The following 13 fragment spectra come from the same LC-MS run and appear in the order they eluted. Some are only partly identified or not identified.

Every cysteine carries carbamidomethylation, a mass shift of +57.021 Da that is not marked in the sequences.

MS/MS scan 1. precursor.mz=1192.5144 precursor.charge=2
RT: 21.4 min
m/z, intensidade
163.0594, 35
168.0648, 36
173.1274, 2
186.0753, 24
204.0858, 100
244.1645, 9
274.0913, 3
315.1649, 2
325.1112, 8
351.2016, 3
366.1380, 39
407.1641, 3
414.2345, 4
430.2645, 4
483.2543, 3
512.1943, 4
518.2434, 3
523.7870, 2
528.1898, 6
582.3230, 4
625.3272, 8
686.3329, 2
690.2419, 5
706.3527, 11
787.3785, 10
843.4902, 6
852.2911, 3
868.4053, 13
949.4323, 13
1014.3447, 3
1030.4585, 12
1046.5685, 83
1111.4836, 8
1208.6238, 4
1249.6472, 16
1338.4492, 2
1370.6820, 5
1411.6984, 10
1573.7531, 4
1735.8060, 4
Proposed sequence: TVNVSVPK plus an N-glycan near 1541 Da; its composition is open
Match confidence: strong, 90%
Also possible: -
Assignments:
  168.0648 HexNAc-2H2O
  173.1274 a(2)
  186.0753 HexNAc-H2O
  204.0858 HexNAc
  244.1645 y(2)
  315.1649 b(3)
  366.1380 HexHexNAc
  414.2345 b(4)
  430.2645 y(4)
  483.2543 b(5)-H2O
  523.7870 Y1(2+)
  528.1898 Hex2HexNAc
  582.3230 b(6)-H2O
  625.3272 Y2(2+)
  706.3527 Y3(2+)
  787.3785 Y4(2+)
  843.4902 Y0
  868.4053 Y5(2+)
  1046.5685 Y1
  1249.6472 Y2
  1411.6984 Y3
  1573.7531 Y4
  1735.8060 Y5

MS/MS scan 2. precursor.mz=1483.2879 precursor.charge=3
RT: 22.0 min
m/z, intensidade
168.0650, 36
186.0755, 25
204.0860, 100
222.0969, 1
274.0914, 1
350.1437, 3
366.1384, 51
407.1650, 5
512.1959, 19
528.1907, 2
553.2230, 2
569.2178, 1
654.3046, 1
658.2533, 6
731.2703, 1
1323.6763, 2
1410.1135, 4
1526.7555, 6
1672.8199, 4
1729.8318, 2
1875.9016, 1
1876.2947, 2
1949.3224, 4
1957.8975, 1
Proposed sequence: not identified

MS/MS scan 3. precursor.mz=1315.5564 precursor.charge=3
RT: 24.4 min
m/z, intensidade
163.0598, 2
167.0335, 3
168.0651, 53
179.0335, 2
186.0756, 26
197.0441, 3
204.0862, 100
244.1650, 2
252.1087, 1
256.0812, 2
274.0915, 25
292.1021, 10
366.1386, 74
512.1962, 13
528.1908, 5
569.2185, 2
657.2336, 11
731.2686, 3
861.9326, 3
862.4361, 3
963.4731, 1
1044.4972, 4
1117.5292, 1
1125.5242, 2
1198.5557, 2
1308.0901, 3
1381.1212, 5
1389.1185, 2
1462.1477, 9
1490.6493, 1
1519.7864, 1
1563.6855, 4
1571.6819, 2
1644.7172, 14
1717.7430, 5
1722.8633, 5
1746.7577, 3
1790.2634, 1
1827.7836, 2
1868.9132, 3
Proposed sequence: no peptide assigned

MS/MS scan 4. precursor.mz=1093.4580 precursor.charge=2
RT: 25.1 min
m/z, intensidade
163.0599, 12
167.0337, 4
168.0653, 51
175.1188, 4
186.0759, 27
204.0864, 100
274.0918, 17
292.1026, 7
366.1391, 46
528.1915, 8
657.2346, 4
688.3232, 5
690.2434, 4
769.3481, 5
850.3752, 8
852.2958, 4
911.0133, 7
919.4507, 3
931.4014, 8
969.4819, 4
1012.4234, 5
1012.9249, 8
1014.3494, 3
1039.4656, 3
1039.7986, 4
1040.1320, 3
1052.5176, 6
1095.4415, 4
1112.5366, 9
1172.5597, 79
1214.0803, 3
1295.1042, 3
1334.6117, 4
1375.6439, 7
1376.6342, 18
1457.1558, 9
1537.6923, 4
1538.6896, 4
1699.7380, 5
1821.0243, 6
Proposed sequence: no reliable match

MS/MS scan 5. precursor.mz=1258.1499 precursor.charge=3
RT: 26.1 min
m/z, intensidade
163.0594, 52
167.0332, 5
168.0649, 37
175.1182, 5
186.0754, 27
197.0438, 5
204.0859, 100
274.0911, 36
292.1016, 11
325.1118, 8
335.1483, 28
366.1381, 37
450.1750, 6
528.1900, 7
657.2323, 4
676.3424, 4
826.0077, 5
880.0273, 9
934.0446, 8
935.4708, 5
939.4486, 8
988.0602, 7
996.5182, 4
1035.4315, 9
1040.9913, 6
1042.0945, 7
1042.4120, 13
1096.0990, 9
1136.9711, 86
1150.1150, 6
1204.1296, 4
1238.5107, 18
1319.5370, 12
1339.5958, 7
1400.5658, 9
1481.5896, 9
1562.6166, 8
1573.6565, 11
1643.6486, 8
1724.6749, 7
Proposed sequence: GNSTHGCSSEETFLIDCR, glycosylated (about 1703 Da of glycan, composition uncertain)
Match confidence: strong, 90%
Also possible: -
Assignments:
  168.0649 HexNAc-2H2O
  175.1182 y(1)
  186.0754 HexNAc-H2O
  204.0859 HexNAc
  335.1483 y(2)
  366.1381 HexHexNAc
  450.1750 y(3)
  528.1900 Hex2HexNAc
  676.3424 y(5)
  826.0077 Y2(3+)
  880.0273 Y3(3+)
  934.0446 Y4(3+)
  988.0602 Y5(3+)
  1035.4315 Y0(2+)
  1136.9711 Y1(2+)
  1238.5107 Y2(2+)
  1319.5370 Y3(2+)
  1400.5658 Y4(2+)
  1481.5896 Y5(2+)
  1573.6565 y(13)

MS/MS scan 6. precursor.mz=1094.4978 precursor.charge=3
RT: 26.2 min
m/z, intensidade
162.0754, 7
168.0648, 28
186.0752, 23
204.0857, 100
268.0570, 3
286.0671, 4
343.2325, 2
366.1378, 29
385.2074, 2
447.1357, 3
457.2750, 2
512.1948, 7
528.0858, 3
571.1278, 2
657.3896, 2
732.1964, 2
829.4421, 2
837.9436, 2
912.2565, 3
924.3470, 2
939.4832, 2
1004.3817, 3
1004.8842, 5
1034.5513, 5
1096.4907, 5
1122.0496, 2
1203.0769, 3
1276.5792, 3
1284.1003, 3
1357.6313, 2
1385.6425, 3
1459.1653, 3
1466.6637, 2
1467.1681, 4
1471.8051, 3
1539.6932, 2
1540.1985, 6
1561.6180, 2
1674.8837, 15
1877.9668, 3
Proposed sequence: LSQGN[Glycan:HexNAc5Hex4Fuc1]TTLSINPVK
Match confidence: strong, 90%
Also possible: -
Error: +0.4 ppm
Intensity explained: 72%
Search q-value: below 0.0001
Residues the ladder does not order: L1-L8, S9-I10, P12-K14
Assignments:
  168.0648 HexNAc-2H2O
  186.0752 HexNAc-H2O
  204.0857 HexNAc
  343.2325 y(3)
  366.1378 HexHexNAc
  457.2750 y(4)
  512.1948 HexHexNAcFuc
  657.3896 y(6)
  837.9436 Y1(2+)
  939.4832 Y2(2+)
  1471.8051 Y0
  1674.8837 Y1
  1877.9668 Y2

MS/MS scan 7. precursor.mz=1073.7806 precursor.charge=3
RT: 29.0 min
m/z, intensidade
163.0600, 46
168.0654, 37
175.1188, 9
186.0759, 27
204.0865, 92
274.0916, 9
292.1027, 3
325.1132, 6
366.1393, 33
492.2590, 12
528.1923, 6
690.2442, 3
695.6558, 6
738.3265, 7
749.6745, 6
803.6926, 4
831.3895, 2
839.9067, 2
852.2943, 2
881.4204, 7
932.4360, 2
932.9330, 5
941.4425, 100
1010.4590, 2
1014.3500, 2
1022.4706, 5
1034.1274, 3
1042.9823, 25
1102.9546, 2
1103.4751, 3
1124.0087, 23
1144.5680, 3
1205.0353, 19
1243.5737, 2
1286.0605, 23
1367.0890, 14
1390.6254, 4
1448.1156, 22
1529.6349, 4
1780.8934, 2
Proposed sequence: RNQSLVQDMDSMVR plus an N-glycan near 1541 Da; its composition is open
Match confidence: strong, 90%
Also possible: -
Assignments:
  168.0654 HexNAc-2H2O
  175.1188 y(1)
  186.0759 HexNAc-H2O
  204.0865 HexNAc
  366.1393 HexHexNAc
  492.2590 y(4)
  528.1923 Hex2HexNAc
  695.6558 Y2(3+)
  738.3265 y(6)
  749.6745 Y3(3+)
  803.6926 Y4(3+)
  839.9067 Y0(2+)
  941.4425 Y1(2+)
  1042.9823 Y2(2+)
  1124.0087 Y3(2+)
  1205.0353 Y4(2+)
  1286.0605 Y5(2+)
  1390.6254 y(12)-H2O

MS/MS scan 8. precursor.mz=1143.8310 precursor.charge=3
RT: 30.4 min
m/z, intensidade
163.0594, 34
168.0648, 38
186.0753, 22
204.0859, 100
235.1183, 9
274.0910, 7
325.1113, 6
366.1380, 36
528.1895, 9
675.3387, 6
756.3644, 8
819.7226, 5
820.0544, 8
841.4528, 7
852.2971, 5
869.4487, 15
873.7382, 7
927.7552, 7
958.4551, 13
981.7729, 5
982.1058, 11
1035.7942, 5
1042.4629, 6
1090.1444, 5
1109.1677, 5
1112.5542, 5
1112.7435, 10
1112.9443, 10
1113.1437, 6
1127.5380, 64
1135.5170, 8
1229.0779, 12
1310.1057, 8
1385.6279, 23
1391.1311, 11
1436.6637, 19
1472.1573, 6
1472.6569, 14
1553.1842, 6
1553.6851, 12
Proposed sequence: no confident match

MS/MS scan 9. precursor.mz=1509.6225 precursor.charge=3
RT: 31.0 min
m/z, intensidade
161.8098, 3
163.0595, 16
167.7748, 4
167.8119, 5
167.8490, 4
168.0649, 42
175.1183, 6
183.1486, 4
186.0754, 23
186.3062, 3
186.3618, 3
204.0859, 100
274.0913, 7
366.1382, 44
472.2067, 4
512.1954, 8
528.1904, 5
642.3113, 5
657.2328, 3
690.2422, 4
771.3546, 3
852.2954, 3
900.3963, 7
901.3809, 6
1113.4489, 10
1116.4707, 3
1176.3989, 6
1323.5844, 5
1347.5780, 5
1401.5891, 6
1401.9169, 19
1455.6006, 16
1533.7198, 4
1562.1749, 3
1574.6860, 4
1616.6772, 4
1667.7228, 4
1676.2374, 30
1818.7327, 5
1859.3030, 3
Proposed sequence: LDGPTEQCPDPLPLPAGNCTDEEGICHR with an N-glycan of about 1378 Da, composition not settled
Match confidence: strong, 90%
Also possible: -
Assignments:
  168.0649 HexNAc-2H2O
  175.1183 y(1)
  186.0754 HexNAc-H2O
  204.0859 HexNAc
  366.1382 HexHexNAc
  472.2067 y(3)
  528.1904 Hex2HexNAc
  642.3113 y(5)
  771.3546 y(6)
  900.3963 y(7)
  1113.4489 b(10)
  1116.4707 y(9)
  1323.5844 b(12)
  1533.7198 b(14)
  1574.6860 Y0(2+)
  1676.2374 Y1(2+)

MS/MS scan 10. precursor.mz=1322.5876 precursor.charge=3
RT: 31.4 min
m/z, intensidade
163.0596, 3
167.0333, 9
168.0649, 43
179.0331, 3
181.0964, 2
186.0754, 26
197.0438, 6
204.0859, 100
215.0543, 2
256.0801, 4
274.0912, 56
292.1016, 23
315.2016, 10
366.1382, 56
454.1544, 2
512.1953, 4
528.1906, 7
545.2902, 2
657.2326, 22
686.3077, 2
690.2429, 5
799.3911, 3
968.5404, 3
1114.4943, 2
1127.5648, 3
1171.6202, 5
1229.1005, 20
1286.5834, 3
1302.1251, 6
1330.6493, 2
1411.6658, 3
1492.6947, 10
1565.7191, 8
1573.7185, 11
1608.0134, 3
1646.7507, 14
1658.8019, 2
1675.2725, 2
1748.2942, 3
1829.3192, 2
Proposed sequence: ADGTVNQIEGEATPVNLTEPAK plus an N-glycan near 1712 Da; its composition is open
Match confidence: strong, 90%
Also possible: -
Assignments:
  168.0649 HexNAc-2H2O
  186.0754 HexNAc-H2O
  204.0859 HexNAc
  315.2016 y(3)
  366.1382 HexHexNAc
  512.1953 HexHexNAcFuc
  528.1906 Hex2HexNAc
  545.2902 y(5)
  686.3077 b(7)
  799.3911 b(8)
  968.5404 y(9)
  1114.4943 b(11)
  1127.5648 Y0(2+)
  1229.1005 Y1(2+)
  1286.5834 b(13)
  1302.1251 Y1+Fuc(2+)
  1330.6493 Y2(2+)
  1411.6658 Y3(2+)
  1492.6947 Y4(2+)
  1573.7185 Y5(2+)

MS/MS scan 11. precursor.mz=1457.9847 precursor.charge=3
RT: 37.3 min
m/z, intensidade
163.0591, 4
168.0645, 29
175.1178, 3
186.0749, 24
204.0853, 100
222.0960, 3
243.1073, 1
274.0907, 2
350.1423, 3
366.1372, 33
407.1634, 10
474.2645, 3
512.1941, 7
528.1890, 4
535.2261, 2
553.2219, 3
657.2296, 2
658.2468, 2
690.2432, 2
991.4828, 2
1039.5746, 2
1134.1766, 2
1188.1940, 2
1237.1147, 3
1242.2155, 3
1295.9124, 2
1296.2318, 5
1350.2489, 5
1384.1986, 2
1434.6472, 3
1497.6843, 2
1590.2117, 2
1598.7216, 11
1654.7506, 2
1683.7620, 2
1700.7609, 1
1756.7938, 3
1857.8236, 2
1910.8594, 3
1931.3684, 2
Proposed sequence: unknown

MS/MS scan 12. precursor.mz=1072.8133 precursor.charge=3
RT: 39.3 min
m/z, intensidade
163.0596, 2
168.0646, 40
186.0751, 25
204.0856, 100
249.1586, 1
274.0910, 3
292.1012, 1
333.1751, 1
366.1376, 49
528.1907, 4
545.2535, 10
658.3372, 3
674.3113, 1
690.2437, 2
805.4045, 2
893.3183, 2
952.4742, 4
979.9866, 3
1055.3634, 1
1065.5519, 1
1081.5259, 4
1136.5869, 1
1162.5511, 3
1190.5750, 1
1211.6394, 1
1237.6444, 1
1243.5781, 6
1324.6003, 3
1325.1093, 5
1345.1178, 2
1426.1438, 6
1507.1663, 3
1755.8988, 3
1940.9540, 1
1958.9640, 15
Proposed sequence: YLGNATAIFFLPDEGK carrying about 1461 Da of N-glycan of unsettled composition
Match confidence: strong, 90%
Also possible: -
Assignments:
  168.0646 HexNAc-2H2O
  186.0751 HexNAc-H2O
  204.0856 HexNAc
  249.1586 a(2)
  333.1751 y(3)
  366.1376 HexHexNAc
  528.1907 Hex2HexNAc
  545.2535 y(5)
  658.3372 y(6)
  674.3113 b(7)-NH3
  805.4045 y(7)
  952.4742 y(8)
  979.9866 Y1(2+)
  1065.5519 y(9)
  1081.5259 b(10)-NH3
  1136.5869 y(10)
  1162.5511 Y3(2+)
  1211.6394 b(11)
  1237.6444 y(11)
  1243.5781 Y4(2+)
  1324.6003 Y5(2+)
  1325.1093 Y5(2+) iso1
  1755.8988 Y0
  1958.9640 Y1

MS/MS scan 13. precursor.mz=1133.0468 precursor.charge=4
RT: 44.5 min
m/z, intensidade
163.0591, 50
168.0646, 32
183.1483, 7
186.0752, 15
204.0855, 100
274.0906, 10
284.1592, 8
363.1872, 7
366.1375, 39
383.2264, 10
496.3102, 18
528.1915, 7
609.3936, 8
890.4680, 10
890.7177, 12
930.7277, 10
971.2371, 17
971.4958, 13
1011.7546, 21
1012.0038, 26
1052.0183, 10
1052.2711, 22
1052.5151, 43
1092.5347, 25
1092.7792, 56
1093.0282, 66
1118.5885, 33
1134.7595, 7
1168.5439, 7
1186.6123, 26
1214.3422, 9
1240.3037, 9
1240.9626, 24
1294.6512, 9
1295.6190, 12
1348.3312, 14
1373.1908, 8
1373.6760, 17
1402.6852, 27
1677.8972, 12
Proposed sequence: not identified

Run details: The proteins underwent trypsin digestion. Fragmentation method: HCD.